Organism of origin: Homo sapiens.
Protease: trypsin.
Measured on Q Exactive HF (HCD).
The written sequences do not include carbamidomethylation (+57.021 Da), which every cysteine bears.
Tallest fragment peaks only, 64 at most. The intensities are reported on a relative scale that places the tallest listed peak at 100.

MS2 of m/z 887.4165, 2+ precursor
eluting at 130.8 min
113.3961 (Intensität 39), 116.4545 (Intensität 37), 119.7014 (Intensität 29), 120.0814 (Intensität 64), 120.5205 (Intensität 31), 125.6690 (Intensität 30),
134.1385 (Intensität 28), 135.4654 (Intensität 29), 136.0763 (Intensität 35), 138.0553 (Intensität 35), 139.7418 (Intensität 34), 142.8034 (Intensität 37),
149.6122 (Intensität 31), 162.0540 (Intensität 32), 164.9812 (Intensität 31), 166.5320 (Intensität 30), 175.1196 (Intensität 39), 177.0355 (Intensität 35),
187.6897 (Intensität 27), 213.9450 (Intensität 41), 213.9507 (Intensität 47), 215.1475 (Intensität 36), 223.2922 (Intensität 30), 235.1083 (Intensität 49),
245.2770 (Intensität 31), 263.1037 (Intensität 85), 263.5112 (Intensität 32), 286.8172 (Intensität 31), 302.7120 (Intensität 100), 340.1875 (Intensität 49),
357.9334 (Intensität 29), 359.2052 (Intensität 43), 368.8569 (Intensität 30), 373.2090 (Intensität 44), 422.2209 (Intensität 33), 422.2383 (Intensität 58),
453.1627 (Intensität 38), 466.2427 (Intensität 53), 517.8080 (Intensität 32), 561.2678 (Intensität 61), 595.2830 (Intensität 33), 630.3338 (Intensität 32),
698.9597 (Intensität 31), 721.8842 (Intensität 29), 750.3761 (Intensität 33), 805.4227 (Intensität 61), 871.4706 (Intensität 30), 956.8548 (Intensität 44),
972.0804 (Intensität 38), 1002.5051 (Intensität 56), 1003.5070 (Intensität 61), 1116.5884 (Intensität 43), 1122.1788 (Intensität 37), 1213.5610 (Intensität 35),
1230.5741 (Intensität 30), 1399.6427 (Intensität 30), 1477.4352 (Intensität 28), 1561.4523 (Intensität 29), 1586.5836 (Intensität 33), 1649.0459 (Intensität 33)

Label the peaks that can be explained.
175.1196 (y1), 466.2427 (y3), 595.2830 (y4), 805.4227 (y6), 1213.5610 (y9), 263.1037 (b2), 561.2678 (b5), 1002.5051 (y8-H3PO4), 235.1083 (a2), 340.1875 (PIE internal), 120.0814 (imm F), 136.0763 (imm Y), 1003.5070 (y8-H3PO4 M+1)

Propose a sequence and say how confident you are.
- DFLNALQS[Phospho]PIEYQR (prob. 99%)

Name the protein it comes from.
Rho guanine nucleotide exchange factor 25 (ARHGEF25, Q86VW2), residues 470 to 483 (shared; other genes: 1).

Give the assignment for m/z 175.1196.
The peak at m/z 175.1196 is y1: the last residue (R), charge 1+.